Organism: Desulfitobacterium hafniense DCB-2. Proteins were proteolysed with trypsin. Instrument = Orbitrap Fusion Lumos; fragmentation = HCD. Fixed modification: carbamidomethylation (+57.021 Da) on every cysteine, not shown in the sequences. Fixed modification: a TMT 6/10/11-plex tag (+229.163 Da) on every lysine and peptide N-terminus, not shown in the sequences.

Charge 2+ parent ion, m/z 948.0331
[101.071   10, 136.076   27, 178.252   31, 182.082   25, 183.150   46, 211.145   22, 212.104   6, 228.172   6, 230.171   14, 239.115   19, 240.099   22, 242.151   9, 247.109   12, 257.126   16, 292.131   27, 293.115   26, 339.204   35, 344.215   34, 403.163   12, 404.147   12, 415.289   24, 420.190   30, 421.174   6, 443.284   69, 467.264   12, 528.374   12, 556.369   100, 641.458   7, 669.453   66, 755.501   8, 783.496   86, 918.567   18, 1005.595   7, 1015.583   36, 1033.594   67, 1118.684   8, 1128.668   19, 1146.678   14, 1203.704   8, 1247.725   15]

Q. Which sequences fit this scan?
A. NVLLNYSITPIQQY (99%)

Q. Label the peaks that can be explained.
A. 101.071 immonium Q | 136.076 immonium Y | 182.082 y1 | 183.150 int PI-28 | 211.145 int PI | 230.171 tag ion | 242.151 int IQ | 257.126 int QQ | 292.131 y2-18 | 293.115 y2-17 | 339.204 int PIQ | 344.215 b1 | 415.289 a2 | 420.190 y3-18 | 421.174 y3-17 | 443.284 b2 | 467.264 int PIQQ | 528.374 a3 | 556.369 b3 | 641.458 a4 | 669.453 b4 | 755.501 a5 | 783.496 b5 | 1005.595 a7 | 1015.583 b7-18 | 1033.594 b7 | 1118.684 a8 | 1128.668 b8-18 | 1146.678 b8 | 1247.725 b9

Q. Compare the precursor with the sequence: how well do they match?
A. Calculated m/z 948.0274 implies an error of +6.0 ppm.